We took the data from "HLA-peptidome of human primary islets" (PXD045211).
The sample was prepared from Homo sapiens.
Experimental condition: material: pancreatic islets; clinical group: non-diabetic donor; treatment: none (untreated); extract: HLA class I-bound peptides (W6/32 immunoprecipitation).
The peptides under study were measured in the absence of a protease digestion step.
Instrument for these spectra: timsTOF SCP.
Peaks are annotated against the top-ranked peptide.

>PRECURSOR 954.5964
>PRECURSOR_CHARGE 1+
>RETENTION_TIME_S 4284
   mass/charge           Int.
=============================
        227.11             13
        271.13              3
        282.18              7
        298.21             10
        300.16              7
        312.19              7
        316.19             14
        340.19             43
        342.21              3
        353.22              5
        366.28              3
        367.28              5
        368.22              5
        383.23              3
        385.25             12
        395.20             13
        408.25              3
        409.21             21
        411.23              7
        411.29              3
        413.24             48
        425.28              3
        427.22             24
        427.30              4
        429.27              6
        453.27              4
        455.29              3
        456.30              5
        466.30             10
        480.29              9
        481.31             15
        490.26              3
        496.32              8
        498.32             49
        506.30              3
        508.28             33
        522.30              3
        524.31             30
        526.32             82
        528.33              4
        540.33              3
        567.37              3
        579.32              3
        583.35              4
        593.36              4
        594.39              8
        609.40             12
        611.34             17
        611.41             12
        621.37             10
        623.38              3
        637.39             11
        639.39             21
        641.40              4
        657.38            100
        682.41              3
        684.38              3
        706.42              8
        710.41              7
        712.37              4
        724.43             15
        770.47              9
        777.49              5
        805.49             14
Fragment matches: 429.27 y4; 770.47 y7; 413.24 b4; 526.32 b5; 623.38 b6; 724.43 b7; 706.42 b7-H2O; 385.25 a4; 312.19 int(LPT); 342.21 int(DIL); 425.28 int(ILPT)
Peptide candidates:
* LADILPTLV - 50%
* ILADLLPSL - 30%
* IALDLTPVI - 10%
Neutral mass: 953.589 Da